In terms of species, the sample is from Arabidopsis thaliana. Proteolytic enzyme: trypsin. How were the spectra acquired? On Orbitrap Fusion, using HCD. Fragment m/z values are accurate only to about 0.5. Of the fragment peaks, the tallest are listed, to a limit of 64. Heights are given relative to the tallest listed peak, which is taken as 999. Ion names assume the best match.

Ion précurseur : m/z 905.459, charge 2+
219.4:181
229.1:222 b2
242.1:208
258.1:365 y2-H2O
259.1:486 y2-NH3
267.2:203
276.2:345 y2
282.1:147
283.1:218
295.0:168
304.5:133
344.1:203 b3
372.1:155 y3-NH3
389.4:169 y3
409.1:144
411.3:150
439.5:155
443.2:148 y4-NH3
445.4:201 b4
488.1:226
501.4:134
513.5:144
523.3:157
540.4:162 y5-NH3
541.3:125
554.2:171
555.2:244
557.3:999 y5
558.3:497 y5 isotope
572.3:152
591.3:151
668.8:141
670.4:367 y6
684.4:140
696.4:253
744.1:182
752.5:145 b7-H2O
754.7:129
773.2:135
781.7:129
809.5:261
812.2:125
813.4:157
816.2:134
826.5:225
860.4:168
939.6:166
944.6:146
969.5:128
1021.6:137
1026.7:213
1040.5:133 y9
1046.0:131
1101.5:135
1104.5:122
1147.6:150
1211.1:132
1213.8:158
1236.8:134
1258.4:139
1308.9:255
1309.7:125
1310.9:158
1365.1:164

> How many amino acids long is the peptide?
16 residues.

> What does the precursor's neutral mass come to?
By the relation M = (m/z − 1.00728) × 2, M is 1808.903 Da.

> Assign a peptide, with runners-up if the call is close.
1. DLDTPDLLEQLPALQE - confident, 99%

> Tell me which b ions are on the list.
b2, b3 and b4.

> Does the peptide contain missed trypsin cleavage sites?
No missed cleavages.

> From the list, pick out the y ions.
y2, y3, y5, y6 and y9.